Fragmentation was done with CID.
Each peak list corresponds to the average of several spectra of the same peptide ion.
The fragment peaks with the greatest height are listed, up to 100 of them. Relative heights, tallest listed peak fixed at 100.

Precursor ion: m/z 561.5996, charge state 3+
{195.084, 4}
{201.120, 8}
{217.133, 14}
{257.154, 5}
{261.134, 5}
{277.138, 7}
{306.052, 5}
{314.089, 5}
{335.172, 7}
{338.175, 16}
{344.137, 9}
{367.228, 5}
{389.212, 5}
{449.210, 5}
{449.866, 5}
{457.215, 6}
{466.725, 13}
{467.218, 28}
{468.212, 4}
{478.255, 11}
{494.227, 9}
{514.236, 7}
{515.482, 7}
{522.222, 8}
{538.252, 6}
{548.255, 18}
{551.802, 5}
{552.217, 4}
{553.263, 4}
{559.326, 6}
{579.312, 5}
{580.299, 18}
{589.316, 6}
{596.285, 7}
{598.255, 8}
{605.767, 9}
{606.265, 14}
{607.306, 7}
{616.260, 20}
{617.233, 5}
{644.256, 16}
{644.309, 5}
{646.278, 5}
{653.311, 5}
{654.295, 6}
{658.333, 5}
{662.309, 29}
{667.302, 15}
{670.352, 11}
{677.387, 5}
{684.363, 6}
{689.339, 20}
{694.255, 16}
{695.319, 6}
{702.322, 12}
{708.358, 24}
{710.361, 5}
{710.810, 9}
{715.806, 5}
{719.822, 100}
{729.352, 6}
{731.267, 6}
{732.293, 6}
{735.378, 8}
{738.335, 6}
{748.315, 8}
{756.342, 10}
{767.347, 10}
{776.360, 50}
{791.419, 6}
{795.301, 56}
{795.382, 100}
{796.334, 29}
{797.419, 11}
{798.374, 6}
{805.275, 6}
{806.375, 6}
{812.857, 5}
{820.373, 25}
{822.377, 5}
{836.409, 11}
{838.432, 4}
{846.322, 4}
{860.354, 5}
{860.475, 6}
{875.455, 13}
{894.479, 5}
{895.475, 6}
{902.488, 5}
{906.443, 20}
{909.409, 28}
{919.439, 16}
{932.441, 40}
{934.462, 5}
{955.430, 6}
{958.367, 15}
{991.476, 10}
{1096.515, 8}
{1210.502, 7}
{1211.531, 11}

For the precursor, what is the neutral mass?
1681.777 Da, calculated as (m/z − 1.00728) × 3.

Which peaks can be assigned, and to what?
217.133  a2
338.175  y2
344.137  int(DLD)
449.210  y3-H2O
457.215  int(IDLD)
466.725  y7^2
467.218  y3
548.255  y8^2
580.299  y4
605.767  y9^2
662.309  y10^2
708.358  y5
710.810  y11-H2O^2
719.822  y11^2
776.360  y12^2
795.382  y6
932.441  y7

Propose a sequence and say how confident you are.
MIDLDYHSQIEYR
Conf.: near certain

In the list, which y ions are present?
y2, y3, y4, y5, y6, y7, y8, y9, y10, y11 and y12.